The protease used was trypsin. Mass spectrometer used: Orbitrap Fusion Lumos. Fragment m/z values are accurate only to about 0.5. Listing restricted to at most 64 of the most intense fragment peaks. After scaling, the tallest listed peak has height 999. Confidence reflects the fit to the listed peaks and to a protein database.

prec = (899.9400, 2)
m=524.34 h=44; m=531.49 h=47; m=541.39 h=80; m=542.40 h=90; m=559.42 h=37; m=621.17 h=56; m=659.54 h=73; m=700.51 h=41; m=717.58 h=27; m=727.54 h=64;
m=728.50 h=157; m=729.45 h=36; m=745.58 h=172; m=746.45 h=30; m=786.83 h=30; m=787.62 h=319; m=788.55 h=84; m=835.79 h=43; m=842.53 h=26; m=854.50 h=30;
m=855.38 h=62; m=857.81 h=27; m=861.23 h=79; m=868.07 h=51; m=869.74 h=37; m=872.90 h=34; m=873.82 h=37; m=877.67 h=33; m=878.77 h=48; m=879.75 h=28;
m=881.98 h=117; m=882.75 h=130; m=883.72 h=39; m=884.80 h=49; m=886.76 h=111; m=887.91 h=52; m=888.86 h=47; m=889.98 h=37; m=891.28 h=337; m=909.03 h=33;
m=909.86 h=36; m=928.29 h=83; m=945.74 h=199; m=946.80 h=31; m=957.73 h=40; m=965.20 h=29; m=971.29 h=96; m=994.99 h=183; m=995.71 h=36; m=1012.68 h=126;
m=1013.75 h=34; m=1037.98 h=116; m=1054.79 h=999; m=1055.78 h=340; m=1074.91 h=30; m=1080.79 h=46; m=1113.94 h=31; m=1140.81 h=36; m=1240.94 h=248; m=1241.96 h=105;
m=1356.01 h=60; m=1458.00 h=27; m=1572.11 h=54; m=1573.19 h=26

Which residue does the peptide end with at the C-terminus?
It is arginine (R).

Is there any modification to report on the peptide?
No, nothing to report.

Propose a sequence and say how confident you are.
QVDTDWPAVQQNLER
Assignment confidence: secure, 99%
Lower-ranked matches: -

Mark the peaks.
541.39  b5-H2O
542.40  b5-NH3
559.42  b5
621.17  y10++
659.54  y5
717.58  a6
727.54  b6-H2O
728.50  b6-NH3
729.45  b6-NH3 M+1
745.58  b6
746.45  b6 M+1
787.62  y6
788.55  y6 M+1
842.53  b7
869.74  y7-NH3
886.76  y7
887.91  y7 M+1
891.28  parent-H2O++
957.73  y8
995.71  b9-NH3
1012.68  b9
1013.75  b9 M+1
1054.79  y9
1055.78  y9 M+1
1140.81  b10
1240.94  y10
1241.96  y10 M+1
1356.01  y11
1572.11  y13
1573.19  y13 M+1

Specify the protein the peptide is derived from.
Peptidase M16C associated domain-containing protein (SELMODRAFT_419272, D8S8E0), residues 778 to 792; the same sequence is also encoded elsewhere (other genes: 1).

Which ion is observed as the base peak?
The ion y9 gives the peak at m/z 1054.79; it corresponds to the last 9 residues (PAVQQNLER), charge 1+.

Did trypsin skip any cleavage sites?
None.

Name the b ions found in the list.
b5, b6, b7, b9 and b10.